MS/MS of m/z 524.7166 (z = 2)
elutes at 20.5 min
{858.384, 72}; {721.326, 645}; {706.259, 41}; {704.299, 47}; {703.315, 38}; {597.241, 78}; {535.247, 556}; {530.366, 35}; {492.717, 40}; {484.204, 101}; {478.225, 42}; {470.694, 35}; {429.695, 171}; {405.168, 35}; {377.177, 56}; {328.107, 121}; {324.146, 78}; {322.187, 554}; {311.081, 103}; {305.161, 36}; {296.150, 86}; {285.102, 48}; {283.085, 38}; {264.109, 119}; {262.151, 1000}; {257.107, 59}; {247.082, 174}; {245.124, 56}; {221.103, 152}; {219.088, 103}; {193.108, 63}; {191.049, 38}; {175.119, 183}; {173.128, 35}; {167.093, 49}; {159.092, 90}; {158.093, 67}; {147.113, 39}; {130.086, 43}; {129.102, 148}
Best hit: (carb)-M(ox)HWGTDSR
Reliability: almost certain
Formula: C42H61N15O15S; Calculated mass: 1047.4192 Da; Cleavages seen: 7 of 7; Measured neutral mass: 1047.419 Da
Fragment annotation:
y1-NH3: 158.093
imm(W): 159.092
y1: 175.119
b1: 191.049
y2-NH3: 245.124
y2: 262.151
b2-CH4SO: 264.109
int(HW-CO): 296.150
int(HW): 324.146
b2: 328.107
y3: 377.177
y7^2: 429.695
y4: 478.225
parent-CH4SO^2: 492.717
y5: 535.247
y6-H2O: 703.315
y6-NH3: 704.299
y6: 721.326
y7: 858.384

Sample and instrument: organism=Homo sapiens. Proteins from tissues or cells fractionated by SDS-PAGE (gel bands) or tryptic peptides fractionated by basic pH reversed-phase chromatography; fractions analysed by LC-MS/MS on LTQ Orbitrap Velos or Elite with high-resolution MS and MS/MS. The sample: clinical group: histologically normal; time: adult; material: CD4+ T cells; extract: basic reversed-phase peptide fractionation; method: basic reversed-phase fractionation, LTQ Orbitrap Elite; fraction: 16. Which fragmentation method? HCD.